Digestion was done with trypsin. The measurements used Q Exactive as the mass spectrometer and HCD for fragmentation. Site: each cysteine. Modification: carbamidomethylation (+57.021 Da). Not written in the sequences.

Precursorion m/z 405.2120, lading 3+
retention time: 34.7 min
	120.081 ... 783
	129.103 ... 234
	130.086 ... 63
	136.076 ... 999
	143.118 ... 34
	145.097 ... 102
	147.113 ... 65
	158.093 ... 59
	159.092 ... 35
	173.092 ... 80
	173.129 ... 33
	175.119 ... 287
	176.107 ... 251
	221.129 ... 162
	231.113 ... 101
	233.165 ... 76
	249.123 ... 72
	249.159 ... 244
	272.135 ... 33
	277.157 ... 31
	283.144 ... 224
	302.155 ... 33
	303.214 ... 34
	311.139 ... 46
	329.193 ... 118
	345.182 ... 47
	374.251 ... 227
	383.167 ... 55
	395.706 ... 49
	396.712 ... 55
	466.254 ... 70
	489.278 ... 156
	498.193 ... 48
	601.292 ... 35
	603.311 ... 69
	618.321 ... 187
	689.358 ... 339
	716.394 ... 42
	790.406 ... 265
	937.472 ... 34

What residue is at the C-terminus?
Arginine, i.e. R.

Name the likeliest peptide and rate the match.
IYFTAEDAKR 99%

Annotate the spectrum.
F immonium: 120.08
Y immonium: 136.08
internal TA-CO: 145.10
y1-NH3: 158.09
internal TA: 173.09
y1: 175.12
internal FT-CO: 221.13
internal FT-H2O: 231.11
internal FT: 249.12
a2: 249.16
b2: 277.16
internal YF-CO: 283.14
y2: 303.21
internal YF: 311.14
y6^2: 345.18
y3: 374.25
y7^2: 395.71
y4: 489.28
y5-NH3: 601.29
y5: 618.32
y6: 689.36
y7: 790.41
y8: 937.47

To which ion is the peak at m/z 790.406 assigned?
Peak m/z 790.406 -> y7: the last 7 residues (TAEDAKR), charge 1+.

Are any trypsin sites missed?
The sequence shows 1: after K9.

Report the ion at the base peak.
m/z 136.076 is identified as Y immonium, representing the immonium ion of tyrosine.